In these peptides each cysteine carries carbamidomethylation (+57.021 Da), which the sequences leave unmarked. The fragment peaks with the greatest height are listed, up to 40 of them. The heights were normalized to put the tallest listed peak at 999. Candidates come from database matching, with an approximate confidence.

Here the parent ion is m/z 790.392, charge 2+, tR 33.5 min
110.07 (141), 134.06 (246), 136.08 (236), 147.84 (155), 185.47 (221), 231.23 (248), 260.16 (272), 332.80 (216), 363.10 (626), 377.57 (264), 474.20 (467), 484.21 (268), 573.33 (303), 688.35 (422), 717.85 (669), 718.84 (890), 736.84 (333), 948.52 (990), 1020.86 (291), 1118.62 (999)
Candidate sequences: {"CSDVGIFIDELGVR": "90%"}
Modified residues: only the fixed ones | Measured neutral mass: 1578.769 Da | Residues whose order the peaks leave open: C1-D3, G5-I6, F7-D9, E10-R14
Fragment assignments: b3 (363.10); y5 (573.33); y8 (948.52); y10 (1118.62)

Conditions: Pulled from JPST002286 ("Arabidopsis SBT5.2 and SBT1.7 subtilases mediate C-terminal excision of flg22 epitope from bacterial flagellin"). The sample: organism: Arabidopsis thaliana; strain: Columbia; material: native 2D gel piece of submerged culture medium; genotype: wild type; medium: B5 liquid medium with 1% sucrose; extract: in-gel Lys-C/trypsin digest. Digestion of the proteins employed trypsin. Recorded with HCD fragmentation (instrument: Q Exactive).